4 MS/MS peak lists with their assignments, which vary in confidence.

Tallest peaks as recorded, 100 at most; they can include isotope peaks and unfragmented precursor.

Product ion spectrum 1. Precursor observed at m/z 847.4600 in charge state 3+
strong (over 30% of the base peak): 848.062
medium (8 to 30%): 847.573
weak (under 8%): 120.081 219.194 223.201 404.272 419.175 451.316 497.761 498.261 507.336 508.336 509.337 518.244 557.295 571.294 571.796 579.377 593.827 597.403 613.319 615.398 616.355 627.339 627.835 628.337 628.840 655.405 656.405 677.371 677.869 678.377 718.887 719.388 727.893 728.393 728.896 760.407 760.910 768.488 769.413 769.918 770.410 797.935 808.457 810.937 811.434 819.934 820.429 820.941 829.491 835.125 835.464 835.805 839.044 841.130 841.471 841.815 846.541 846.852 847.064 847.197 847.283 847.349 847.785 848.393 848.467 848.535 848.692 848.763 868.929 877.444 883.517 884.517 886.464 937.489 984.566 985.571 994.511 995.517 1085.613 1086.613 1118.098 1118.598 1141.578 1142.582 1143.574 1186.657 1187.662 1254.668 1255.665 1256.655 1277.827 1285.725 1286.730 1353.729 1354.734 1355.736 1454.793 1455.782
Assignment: (itraq8)-VADAFEGFIVTTTDLFGK(itraq8) via the M+1 peak
Match confidence: very strong
Not ruled out: none
Explained intensity: 24% | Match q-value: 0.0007 | Source protein: Uncharacterized protein (PTTT1_LOCUS28836, A0A8J9T815)
What each peak is:
419.18 int TTTD
451.32 y1
508.34 y2
509.34 y2 isotope
593.83 y8++
655.41 y3
656.41 y3 isotope
768.49 y4
841.13 p-H2O+++
841.47 p-H2O+++ isotope
883.52 y5
884.52 y5 isotope
937.49 b6
984.57 y6
985.57 y6 isotope
994.51 b7
995.52 b7 isotope
1085.61 y7
1086.61 y7 isotope
1141.58 b8
1142.58 b8 isotope
1186.66 y8
1187.66 y8 isotope
1254.67 b9
1255.67 b9 isotope
1285.73 y9
1286.73 y9 isotope
1353.73 b10
1354.73 b10 isotope
1355.74 b10 2nd isotope

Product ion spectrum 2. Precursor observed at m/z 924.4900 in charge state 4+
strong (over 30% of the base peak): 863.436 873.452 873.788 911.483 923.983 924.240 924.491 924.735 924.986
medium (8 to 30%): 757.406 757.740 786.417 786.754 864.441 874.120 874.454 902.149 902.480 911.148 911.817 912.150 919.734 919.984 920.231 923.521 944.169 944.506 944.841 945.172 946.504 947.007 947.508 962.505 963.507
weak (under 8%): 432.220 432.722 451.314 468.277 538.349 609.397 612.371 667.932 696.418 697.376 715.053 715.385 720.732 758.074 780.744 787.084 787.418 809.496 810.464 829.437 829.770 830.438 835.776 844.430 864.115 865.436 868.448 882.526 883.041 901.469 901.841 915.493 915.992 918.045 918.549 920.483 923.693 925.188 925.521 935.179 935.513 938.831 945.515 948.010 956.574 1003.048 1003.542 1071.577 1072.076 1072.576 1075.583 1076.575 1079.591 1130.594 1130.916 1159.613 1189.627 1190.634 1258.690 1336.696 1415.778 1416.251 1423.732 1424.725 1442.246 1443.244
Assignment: (itraq8)-YTQIPQ(deam)LSSSRPLDIHQSFNIVPANFTGTR via the M+2 peak
Match confidence: strong
Not ruled out: none
Explained intensity: 78% | Source protein: Peptidase C14 caspase domain-containing protein (PTTT1_LOCUS21408, A0A8J9T2N6)
What each peak is:
432.22 y8++
432.72 y8++ isotope
468.28 b1
697.38 b3
757.41 b17+++
757.74 b17+++ isotope
758.07 b17+++ 2nd isotope
786.42 b18+++
786.75 b18+++ isotope
787.08 b18+++ 2nd isotope
787.42 b18+++ 3rd isotope
810.46 b4
863.44 y8
864.44 y8 isotope
873.45 b20+++
873.79 b20+++ isotope
874.12 b20+++ 2nd isotope
874.45 b20+++ 3rd isotope
901.47 y16++
911.15 b21+++
911.48 b21+++ isotope
911.82 b21+++ 2nd isotope
912.15 b21+++ 3rd isotope
919.73 p-NH3++++
919.98 p-NH3++++ isotope
920.23 p-NH3++++ 2nd isotope
920.48 p-NH3++++ 3rd isotope
923.98 p++++
924.24 p++++ isotope
924.49 p++++ 2nd isotope
924.74 p++++ 3rd isotope
944.17 b22+++
944.51 b22+++ isotope
944.84 b22+++ 2nd isotope
945.17 b22+++ 3rd isotope
946.50 b14++
947.01 b14++ isotope
947.51 b14++ 2nd isotope
948.01 b14++ 3rd isotope
962.51 y9
963.51 y9 isotope
1003.05 b15++
1003.54 b15++ isotope
1071.58 b16++
1072.08 b16++ isotope
1072.58 b16++ 2nd isotope
1075.58 y10
1189.63 y11
1190.63 y11 isotope
1336.70 y12
1423.73 y13
1424.73 y13 isotope
1442.25 y26++

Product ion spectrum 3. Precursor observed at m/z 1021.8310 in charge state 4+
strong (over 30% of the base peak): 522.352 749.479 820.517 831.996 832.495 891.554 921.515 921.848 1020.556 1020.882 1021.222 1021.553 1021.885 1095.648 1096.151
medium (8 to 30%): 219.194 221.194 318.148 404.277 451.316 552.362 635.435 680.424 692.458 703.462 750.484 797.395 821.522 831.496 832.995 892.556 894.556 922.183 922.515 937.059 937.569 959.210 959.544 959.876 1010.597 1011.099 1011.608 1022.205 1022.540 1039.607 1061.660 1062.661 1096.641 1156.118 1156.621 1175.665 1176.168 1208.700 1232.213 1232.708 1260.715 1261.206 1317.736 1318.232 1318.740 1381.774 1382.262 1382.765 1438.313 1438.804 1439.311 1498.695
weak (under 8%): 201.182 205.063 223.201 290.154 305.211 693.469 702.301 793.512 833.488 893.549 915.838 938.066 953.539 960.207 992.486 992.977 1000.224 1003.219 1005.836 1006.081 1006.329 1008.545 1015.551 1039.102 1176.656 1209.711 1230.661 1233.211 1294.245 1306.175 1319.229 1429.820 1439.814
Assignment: (itraq8)-VISVPDSEVK(itraq8)PIFGIC(cam)LGNQLM(ox)GIAAGGIAK(itraq8) via the M+1 peak
Match confidence: very strong
Not ruled out: none
Explained intensity: 49% | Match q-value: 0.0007 | Source protein: Carbamoyl phosphate synthase arginine-specific large chain (PHATRDRAFT_24195, B7GEG8)
What each peak is:
205.06 int M(ox)G
305.21 tag ion
318.15 int LM(ox)G
404.28 b1
451.32 y1
522.35 y2
635.44 y3
692.46 y4
703.46 b4
749.48 y5
750.48 y5 isotope
820.52 y6
821.52 y6 isotope
832.00 b10++
832.50 b10++ isotope
833.00 b10++ 2nd isotope
891.55 y7
892.56 y7 isotope
937.06 b12++
937.57 b12++ isotope
938.07 b12++ 2nd isotope
1010.60 b13++
1011.10 b13++ isotope
1011.61 b13++ 2nd isotope
1039.10 b14++
1039.61 b14++ isotope
1061.66 y9
1062.66 y9 isotope
1095.65 b15++
1096.15 b15++ isotope
1175.67 b16++
1176.17 b16++ isotope
1208.70 y10
1209.71 y10 isotope
1232.21 b17++
1232.71 b17++ isotope
1233.21 b17++ 2nd isotope
1260.72 b18++
1261.21 b18++ isotope
1317.74 b19++
1318.23 b19++ isotope
1318.74 b19++ 2nd isotope
1381.77 b20++
1438.31 b21++
1438.80 b21++ isotope
1439.31 b21++ 2nd isotope
1439.81 b21++ 3rd isotope

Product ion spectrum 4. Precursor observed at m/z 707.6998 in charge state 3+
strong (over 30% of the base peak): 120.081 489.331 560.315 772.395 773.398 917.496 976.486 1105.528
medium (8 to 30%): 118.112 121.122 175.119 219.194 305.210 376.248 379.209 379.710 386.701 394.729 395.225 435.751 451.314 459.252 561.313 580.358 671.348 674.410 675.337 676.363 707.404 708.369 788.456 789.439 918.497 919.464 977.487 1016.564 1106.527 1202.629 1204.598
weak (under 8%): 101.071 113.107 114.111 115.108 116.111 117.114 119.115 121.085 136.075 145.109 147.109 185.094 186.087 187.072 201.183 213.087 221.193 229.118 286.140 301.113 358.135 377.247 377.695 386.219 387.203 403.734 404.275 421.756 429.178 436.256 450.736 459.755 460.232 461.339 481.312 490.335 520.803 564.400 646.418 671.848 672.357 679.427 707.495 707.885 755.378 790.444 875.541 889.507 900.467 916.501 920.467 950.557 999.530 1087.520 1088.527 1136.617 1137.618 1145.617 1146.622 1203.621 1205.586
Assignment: (itraq8)-AIANN(deam)QVEGFPDTGQVR
Match confidence: moderate
Not ruled out: (itraq8)-AIANNQ(deam)VEGFPDTGQVR (very weak)
Source protein: ABC transporter domain-containing protein (PHATRDRAFT_27838, B7G0T6)
What each peak is, assuming the first:
101.07 Imm-Q
113.11 tag reporter
114.11 tag reporter
115.11 tag reporter
116.11 tag reporter
117.11 tag reporter
118.11 tag reporter
119.12 tag reporter
121.12 tag reporter
175.12 y1
186.09 int AN
187.07 int EG
213.09 int PD
229.12 int VE
286.14 int VEG
301.11 int ANN(deam)
305.21 tag ion
358.14 int NN(deam)Q
376.25 b1
377.70 y7-H2O++
386.70 y7++
387.20 y7++ isotope
460.23 y8++
461.34 a2
489.33 b2
490.34 b2 isotope
560.32 y5
561.31 y5 isotope
646.42 a4
674.41 b4
675.34 y6
755.38 y7-NH3
772.40 y7
773.40 y7 isotope
789.44 b5
790.44 b5 isotope
889.51 a6
900.47 b6-NH3
917.50 b6
918.50 b6 isotope
919.46 y8
920.47 y8 isotope
976.49 y9
977.49 y9 isotope
999.53 b7-NH3
1016.56 b7
1087.52 y10-H2O
1088.53 y10-H2O isotope
1105.53 y10
1106.53 y10 isotope
1145.62 b8
1146.62 b8 isotope
1202.63 b9
1204.60 y11

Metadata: Taxon: Phaeodactylum tricornutum. Experimental condition: material: cells. Digestion enzyme: trypsin. The spectra were recorded on LTQ Orbitrap Velos.